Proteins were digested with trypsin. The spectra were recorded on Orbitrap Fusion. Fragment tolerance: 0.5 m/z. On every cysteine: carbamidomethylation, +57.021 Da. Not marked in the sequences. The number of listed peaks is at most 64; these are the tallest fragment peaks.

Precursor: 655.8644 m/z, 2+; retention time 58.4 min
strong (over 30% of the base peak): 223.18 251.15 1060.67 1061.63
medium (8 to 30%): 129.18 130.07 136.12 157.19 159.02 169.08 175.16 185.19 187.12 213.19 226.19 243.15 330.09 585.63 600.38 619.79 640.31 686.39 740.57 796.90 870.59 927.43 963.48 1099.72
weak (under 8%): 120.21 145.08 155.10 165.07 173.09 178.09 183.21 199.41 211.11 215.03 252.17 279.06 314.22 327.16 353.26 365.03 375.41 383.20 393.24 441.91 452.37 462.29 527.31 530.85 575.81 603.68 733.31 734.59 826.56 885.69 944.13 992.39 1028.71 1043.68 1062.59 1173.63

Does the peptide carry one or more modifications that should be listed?
None to report.

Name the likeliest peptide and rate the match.
#1 HLPTQLVEAFR (99%)

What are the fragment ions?
1060.67: y9+; 223.18: a2+; 251.15: b2+; 1061.63: y9+ iso1; 175.16: y1+; 963.48: y8+; 157.19: y1-H2O+; 330.09: b3-H2O+; 530.85: y9++; 120.21: imm. F; 1043.68: y9-NH3+; 734.59: y6+; 1173.63: y10+; 393.24: y3+